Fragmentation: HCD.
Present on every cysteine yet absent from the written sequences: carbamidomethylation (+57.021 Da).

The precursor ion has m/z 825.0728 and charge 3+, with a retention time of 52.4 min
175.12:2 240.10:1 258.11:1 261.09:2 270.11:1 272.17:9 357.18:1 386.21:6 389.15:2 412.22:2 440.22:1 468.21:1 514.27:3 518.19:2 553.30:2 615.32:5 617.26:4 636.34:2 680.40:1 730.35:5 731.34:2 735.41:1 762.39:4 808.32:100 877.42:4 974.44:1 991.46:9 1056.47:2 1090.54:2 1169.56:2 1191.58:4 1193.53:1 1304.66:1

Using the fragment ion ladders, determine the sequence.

The precursor appears at m/z 825.0728 with charge 3+; its neutral mass is 2472.197 Da.

From a start of water plus a proton (19.018), the y ions read from the C-terminal end:
y1 175.12: +156.10 = R
y2 272.17: +97.05 = P
y3 386.21: +114.04 = N
y4 514.27: +128.06 = Q
y5 615.32: +101.05 = T
y6 762.39: +147.07 = F
y7 877.42: +115.03 = D
y8 991.46: +114.04 = N
y9 1090.54: +99.08 = V
y10 1191.58: +101.04 = T
y11 1304.66: +113.08 = L/I
The whole peptide (MH+) lies 1168.54 above the last y ion, matching an unread stretch

b ladder as read from the N-terminus, with a proton (1.007) as the base:
b2 261.09: +260.08 = perhaps E + M (order unknown)
b3 389.15: +128.06 = Q
b4 518.19: +129.04 = E
b5 617.26: +99.07 = V
b6 730.35: +113.09 = L/I
b 1056.47: +326.12 = perhaps Y + Y
b 1169.56: +113.09 = L/I

The steps fix <260.08>QEVL<326.12>LLTVNDFTQNPR, where a mass stands for residues that they leave open. Read L as L or I.

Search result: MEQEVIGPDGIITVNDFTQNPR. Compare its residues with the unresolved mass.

ME weighs 260.083, for the gap of 260.08.
GPDG weighs 326.123, for the gap of 326.12.
Whole peptide: calculated 2472.195 Da, measured 2472.197.

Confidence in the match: near certain
Marked peaks:
  175.12 y1+
  272.17 y2+
  386.21 y3+
  514.27 y4+
  615.32 y5+
  762.39 y6+
  877.42 y7+
  991.46 y8+
  1090.54 y9+
  1191.58 y10+
  1304.66 y11+
  261.09 b2+
  389.15 b3+
  518.19 b4+
  617.26 b5+
  730.35 b6+
  1056.47 b10+
  1169.56 b11+
  974.44 y8-NH3+
  270.11 internal GPD
  357.18 internal QEV